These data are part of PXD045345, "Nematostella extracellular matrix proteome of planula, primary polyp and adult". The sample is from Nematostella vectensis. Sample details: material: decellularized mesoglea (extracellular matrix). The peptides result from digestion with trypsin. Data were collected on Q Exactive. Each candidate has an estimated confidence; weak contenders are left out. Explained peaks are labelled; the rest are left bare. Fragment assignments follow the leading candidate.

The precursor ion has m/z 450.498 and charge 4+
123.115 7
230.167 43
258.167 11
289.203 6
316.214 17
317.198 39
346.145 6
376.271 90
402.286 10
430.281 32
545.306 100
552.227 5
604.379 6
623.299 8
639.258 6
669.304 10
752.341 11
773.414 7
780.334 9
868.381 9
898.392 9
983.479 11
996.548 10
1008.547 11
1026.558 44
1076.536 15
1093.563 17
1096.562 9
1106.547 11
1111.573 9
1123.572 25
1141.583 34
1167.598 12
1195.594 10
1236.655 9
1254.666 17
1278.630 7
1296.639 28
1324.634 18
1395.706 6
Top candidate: unassigned
Neutral mass: 1797.963 Da